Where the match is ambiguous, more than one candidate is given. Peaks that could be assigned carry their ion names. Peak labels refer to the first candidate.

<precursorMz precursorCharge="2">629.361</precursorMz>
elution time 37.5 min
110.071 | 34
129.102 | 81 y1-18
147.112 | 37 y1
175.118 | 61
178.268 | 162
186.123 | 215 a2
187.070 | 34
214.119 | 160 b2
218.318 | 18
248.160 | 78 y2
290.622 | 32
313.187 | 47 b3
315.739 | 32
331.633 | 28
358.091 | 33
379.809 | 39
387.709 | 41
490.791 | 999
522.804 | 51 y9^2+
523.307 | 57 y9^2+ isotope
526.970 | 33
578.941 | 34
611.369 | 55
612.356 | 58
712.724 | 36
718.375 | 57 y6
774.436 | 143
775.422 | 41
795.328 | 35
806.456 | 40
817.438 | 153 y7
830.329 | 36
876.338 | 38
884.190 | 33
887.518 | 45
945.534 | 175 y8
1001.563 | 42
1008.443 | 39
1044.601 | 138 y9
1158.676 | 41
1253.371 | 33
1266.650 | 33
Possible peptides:
1) NVVKVNENLTK (99%)
PTMs: none | Calculated mass: 1256.7089 Da | Bonds covered: 6 of 10 | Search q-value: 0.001 | Precursor neutral mass: 1256.707 Da | Order not shown by the fragments: N1-V2, N6-L9

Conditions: organism=Homo sapiens. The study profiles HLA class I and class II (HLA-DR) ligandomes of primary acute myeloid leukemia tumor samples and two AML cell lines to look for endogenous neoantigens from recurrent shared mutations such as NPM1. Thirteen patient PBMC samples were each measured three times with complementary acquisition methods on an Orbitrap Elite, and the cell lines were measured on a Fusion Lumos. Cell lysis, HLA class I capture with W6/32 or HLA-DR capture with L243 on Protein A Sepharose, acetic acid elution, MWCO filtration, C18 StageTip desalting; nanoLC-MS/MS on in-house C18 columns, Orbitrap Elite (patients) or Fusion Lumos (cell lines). Recorded for this sample: clinical group: acute myeloid leukemia; extract: HLA-bound peptides (immunoprecipitation). The samples were not digested with a protease. Fragmentation: HCD.